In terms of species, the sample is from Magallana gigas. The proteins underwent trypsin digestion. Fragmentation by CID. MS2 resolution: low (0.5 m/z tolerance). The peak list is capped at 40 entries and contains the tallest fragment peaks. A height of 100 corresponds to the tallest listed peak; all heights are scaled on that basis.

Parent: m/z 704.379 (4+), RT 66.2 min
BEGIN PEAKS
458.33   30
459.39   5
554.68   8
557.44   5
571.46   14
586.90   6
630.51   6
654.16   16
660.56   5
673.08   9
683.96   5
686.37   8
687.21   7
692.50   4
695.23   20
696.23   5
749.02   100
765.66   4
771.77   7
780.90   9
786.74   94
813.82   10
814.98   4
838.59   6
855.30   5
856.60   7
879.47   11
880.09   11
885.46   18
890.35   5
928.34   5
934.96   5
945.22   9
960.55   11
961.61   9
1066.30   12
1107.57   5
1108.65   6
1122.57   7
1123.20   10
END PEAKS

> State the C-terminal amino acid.
Lysine [K].

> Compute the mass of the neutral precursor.
2813.487 Da, from (m/z − 1.00728) × 4.

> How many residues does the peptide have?
Its length is 25 residues.

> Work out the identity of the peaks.
- 571.46: y5
- 686.37: b6
- 928.34: b8
- 683.96: b12++
- 765.66: b13++
- 879.47: b15++
- 945.22: b16++
- 654.16: b17+++
- 1066.30: b19++
- 1122.57: b20++
- 749.02: b20+++
- 838.59: y8-NH3
- 458.33: y4 or b4
- 673.08: y18+++ or b18+++
- 786.74: y21+++ or b21+++

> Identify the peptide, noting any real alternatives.
#1 SRDVEVLEGRPQYVEMAGNLIPITK: high, 99%

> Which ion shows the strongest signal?
That's b20+++ at m/z 749.02, in other words the first 20 residues (SRDVEVLEGRPQYVEMAGNL), charge 3+.

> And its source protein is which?
Ankyrin-2 (CGI_10019530, K1Q086), residues 1592 to 1616; the same sequence is also encoded elsewhere (other genes: 1).

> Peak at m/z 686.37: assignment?
The signal at m/z 686.37 is annotated b6: the first 6 residues (SRDVEV), charge 1+.

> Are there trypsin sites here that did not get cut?
1 in total, after R2.